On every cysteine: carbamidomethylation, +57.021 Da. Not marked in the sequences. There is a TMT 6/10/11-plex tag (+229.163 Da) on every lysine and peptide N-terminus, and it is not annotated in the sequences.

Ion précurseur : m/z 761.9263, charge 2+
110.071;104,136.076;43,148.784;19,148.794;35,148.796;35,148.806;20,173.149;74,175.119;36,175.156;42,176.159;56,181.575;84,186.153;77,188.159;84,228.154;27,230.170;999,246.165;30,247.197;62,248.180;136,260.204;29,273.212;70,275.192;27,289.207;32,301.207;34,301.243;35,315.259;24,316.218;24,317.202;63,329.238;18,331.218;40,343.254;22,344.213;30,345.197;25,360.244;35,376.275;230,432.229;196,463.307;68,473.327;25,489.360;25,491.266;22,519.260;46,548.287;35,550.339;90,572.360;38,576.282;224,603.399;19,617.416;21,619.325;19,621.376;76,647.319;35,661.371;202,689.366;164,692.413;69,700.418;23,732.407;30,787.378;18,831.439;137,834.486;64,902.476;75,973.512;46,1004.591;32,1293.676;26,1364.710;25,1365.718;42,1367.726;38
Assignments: y1+ +K (376.275); y2+ +S (463.307); y3+ +S (550.339); y4+ +A (621.376); y5+ +A (692.413); y7+ +AA (834.486); y9+ +GI (1004.591); b1+ +S (317.202); b2+ +D (432.229); b3+ +S (519.260); b4+ +G (576.282); b5+ +I (689.366); b7+ +AA (831.439); b8+ +A (902.476); b9+ +A (973.512); a1+ (289.207); a3+ (491.266); a4+ (548.287); a5+ (661.371); cleaved tag (230.170)
Match: SDSGIAAAASSK
How sure: very strong, 99%
Not ruled out: none
Modifications: only the fixed ones
Formula: C58[13C]8H113N15[15N]2O23
Precursor error: -1.6 ppm
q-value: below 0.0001
Measured neutral mass: 1521.838 Da
Order not shown by the fragments: none

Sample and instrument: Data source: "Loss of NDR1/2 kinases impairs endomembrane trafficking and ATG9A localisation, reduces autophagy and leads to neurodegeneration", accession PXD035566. Organism(s): Mus musculus. Hippocampus lysis, trypsin digestion, TMT 10-plex labelling, pooling, C18 cleanup, sequential TiO2/Fe-NTA phosphoenrichment (flow-through for total proteome), high-pH reversed-phase fractionation; DDA on Orbitrap Eclipse with HCD MS2 or SPS MS3. Recorded for this sample: strain: C57BL/6J background; material: hippocampus; time: postnatal day 20; extract: total proteome (phospho-enrichment flow-through), high-pH reversed-phase fraction; tmt mix: 5 control and 5 Ndr1/2 double knockout hippocampi; fraction: high-pH fraction 4. Enzyme used for proteolysis: trypsin. Instrument: Orbitrap Eclipse, HCD.